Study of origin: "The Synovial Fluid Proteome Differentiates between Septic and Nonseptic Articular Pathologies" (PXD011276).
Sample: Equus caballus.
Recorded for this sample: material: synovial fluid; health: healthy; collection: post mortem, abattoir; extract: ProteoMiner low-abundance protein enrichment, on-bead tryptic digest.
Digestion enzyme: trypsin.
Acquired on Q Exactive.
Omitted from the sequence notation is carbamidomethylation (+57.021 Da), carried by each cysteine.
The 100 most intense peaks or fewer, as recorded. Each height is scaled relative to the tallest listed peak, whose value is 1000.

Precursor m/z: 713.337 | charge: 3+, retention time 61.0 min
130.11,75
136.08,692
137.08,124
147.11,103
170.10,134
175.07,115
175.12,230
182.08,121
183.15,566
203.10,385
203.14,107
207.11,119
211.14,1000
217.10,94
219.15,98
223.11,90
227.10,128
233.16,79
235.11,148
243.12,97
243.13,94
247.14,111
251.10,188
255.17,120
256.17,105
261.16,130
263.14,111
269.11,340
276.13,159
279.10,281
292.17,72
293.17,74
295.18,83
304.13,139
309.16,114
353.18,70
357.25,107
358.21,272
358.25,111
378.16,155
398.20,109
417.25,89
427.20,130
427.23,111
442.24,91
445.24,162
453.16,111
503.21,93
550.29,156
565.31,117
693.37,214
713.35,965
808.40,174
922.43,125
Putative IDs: {"SSYDVFQLEFNDGAYNIR": 0.90}
PTMs: none; Backbone bonds with an ion: 7 of 17; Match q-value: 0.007; Taxon: Equus caballus
Assigned peaks: 136.08: Imm-Y; 137.08: Imm-Y+i; 175.07: b2; 175.12: y1; 378.16: internal-YDV; 453.16: b4; 565.31: y4; 693.37: y6; 808.40: y7; 922.43: y8